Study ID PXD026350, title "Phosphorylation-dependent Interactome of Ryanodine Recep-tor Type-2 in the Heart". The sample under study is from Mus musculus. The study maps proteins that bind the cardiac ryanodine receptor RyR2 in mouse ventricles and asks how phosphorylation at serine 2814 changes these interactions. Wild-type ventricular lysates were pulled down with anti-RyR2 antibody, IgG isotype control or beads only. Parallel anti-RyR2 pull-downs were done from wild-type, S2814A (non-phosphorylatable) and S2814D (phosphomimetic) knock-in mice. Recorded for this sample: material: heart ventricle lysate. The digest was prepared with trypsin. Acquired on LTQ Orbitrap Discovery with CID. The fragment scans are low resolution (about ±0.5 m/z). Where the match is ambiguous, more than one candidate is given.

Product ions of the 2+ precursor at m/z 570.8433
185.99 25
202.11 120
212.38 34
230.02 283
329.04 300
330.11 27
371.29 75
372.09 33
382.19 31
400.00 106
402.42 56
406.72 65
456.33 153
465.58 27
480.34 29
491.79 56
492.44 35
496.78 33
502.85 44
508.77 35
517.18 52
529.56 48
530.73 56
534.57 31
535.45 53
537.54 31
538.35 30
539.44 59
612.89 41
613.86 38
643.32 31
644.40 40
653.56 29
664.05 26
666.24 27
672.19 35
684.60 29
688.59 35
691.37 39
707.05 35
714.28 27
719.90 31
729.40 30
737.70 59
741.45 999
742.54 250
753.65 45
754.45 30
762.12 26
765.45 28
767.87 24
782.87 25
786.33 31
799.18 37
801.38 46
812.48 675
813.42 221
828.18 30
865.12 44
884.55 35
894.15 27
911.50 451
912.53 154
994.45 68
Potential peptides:
  [+57.0215]-TAVAPIERVK 0.70
Assignments:
185.99 25 ?
202.11 120 a2
212.38 34 ?
230.02 283 b2
329.04 300 b3
330.11 27 ?
371.29 75 ?
372.09 33 ?
382.19 31 b4-H2O
400.00 106 b4
402.42 56 ?
406.72 65 ?
456.33 153 y8++
465.58 27 ?
480.34 29 ?
491.79 56 ?
492.44 35 ?
496.78 33 ?
502.85 44 ?
508.77 35 ?
517.18 52 ?
529.56 48 ?
530.73 56 ?
534.57 31 ?
535.45 53 ?
537.54 31 ?
538.35 30 ?
539.44 59 ?
612.89 41 ?
613.86 38 ?
643.32 31 ?
644.40 40 y5
653.56 29 ?
664.05 26 ?
666.24 27 ?
672.19 35 ?
684.60 29 ?
688.59 35 ?
691.37 39 ?
707.05 35 ?
714.28 27 ?
719.90 31 ?
729.40 30 ?
737.70 59 ?
741.45 999 y6
742.54 250 y6 isotope
753.65 45 ?
754.45 30 ?
762.12 26 ?
765.45 28 ?
767.87 24 ?
782.87 25 ?
786.33 31 ?
799.18 37 ?
801.38 46 ?
812.48 675 y7
813.42 221 y7 isotope
828.18 30 ?
865.12 44 ?
884.55 35 ?
894.15 27 ?
911.50 451 y8
912.53 154 y8 isotope
994.45 68 b9